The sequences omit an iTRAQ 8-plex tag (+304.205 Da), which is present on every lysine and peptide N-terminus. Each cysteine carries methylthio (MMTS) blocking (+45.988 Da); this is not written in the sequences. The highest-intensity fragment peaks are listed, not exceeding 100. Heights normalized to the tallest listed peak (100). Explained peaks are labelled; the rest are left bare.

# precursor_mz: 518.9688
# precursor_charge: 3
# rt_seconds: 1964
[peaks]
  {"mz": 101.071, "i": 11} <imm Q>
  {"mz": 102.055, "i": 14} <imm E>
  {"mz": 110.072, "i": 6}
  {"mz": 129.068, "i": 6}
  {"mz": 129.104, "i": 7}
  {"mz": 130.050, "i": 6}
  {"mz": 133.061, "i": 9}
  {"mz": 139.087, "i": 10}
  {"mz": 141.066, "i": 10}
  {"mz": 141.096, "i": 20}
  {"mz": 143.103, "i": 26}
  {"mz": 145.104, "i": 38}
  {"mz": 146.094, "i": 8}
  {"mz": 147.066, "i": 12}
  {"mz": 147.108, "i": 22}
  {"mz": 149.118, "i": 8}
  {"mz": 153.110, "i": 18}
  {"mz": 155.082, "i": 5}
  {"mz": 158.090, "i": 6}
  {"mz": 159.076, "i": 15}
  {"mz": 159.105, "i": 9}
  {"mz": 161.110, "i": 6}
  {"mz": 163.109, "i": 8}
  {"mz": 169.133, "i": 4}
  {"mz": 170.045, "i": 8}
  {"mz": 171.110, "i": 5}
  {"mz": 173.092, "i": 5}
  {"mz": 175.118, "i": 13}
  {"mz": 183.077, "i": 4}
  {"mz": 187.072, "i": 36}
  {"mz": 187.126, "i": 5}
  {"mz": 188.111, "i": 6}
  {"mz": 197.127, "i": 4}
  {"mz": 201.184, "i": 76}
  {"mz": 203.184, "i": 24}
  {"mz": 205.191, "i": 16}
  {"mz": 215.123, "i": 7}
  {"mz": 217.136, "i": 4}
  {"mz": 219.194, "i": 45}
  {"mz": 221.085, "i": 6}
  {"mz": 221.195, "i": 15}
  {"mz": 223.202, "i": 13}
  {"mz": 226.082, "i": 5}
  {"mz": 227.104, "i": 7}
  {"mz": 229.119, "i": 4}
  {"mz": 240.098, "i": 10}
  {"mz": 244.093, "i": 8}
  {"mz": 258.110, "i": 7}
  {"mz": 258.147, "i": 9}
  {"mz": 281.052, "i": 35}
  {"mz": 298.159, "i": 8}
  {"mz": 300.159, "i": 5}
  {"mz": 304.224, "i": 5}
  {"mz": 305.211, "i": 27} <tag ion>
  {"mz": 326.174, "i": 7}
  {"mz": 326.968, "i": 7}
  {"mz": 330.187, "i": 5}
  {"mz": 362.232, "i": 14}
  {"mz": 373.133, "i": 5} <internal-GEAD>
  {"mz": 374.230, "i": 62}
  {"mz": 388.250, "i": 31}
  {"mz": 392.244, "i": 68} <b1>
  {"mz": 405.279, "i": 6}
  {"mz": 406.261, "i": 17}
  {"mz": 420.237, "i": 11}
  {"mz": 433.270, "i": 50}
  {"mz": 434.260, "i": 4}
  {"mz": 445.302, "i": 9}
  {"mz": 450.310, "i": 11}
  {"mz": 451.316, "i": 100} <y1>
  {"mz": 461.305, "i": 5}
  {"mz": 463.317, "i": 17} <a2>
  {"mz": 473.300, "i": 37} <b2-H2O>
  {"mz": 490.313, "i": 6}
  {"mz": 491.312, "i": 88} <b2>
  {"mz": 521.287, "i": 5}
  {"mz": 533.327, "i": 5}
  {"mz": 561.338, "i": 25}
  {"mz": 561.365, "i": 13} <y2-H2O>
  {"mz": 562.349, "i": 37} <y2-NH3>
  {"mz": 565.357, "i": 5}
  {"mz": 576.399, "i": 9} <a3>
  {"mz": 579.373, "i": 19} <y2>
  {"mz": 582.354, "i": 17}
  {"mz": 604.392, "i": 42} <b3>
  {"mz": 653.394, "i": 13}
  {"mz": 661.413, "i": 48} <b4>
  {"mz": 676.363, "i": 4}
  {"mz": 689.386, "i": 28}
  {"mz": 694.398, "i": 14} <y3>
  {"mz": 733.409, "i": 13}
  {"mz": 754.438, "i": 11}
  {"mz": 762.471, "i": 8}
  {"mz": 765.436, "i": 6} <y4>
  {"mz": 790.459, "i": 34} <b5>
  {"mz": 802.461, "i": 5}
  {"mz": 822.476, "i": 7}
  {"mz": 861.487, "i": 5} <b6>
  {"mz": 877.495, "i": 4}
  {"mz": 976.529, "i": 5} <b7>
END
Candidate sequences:
1. SVLGEADQK (confident)
Modified residues: only the fixed ones; Calculated monoisotopic mass: 1553.8874 Da; Precursor mass error: -1.8 ppm; Bonds covered: 8 of 8; Source protein: Alanine--tRNA ligase, cytoplasmic (AARS1, P49588); Residues: 617-625; Observed mass: 1553.885 Da; Residues the ladder does not order: none

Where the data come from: Taxonomy: Homo sapiens. Experimental condition: strain: Calu-3; material: cells. Enzymatic digestion was performed using trypsin. Instrument for these spectra: TripleTOF 5600.